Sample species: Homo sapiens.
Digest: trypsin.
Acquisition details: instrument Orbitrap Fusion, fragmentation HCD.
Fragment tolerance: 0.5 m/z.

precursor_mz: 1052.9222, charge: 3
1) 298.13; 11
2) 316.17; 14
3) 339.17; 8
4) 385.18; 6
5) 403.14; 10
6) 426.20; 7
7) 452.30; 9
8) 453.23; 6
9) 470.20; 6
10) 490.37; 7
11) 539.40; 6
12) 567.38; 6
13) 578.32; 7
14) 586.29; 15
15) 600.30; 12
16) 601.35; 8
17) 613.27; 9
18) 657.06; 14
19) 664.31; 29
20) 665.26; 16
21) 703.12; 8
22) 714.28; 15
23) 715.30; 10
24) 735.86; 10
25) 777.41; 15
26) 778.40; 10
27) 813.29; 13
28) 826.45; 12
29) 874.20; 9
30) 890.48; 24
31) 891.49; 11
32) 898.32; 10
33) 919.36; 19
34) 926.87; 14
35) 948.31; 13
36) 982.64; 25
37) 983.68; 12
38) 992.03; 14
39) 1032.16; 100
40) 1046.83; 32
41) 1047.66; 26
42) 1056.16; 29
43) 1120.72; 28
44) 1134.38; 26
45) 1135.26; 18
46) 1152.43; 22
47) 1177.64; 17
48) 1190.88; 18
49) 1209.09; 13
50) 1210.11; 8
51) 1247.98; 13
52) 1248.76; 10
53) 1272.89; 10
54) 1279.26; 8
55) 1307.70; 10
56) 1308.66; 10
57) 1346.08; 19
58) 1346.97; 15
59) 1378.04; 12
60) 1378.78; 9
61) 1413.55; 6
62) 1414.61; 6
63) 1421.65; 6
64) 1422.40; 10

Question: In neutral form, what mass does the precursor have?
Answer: Neutral mass: 3155.745 Da; formula: (m/z − 1.00728) × 3.

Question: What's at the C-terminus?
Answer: Arginine, i.e. R.

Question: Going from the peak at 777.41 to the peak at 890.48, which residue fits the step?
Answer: Difference 113.07, in line with leucine or isoleucine (L/I) (residue mass 113.08).

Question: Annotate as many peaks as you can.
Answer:
- 664.31: y6
- 1056.16: b19²⁺
- 1134.38: b21²⁺
- 890.48: y8
- 1152.43: y21²⁺
- 1190.88: b22²⁺
- 1177.64: b11-NH3
- 665.26: y6 13C
- 777.41: y7
- 316.17: b3
- 657.06: y12²⁺
- 1378.04: y25²⁺
- 298.13: b3-H2O
- 891.49: y8 13C
- 1272.89: y23²⁺
- 1307.70: b12
- 1308.66: b12 13C
- 403.14: b4
- 613.27: b6
- 703.12: b13²⁺
- 385.18: b4-H2O
- 1421.65: y26²⁺
- 567.38: y5

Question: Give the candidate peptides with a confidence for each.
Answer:
* [Acetyl]-SSVSPIQIPSRLPLLLTHEGVLLPGSTM[Oxidation]R | near certain, 99%

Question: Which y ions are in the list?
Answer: y5, y6, y7, y8, y12, y21, y23, y25 and y26.

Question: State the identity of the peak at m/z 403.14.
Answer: mz=403.14; ion=b4; description=the first 4 residues (SSVS), charge 1+

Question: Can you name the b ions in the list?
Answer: b3, b4, b6, b12, b13, b19, b21 and b22.

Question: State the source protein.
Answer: Lon protease homolog 2, peroxisomal (LONP2, Q86WA8), residues 2 to 30.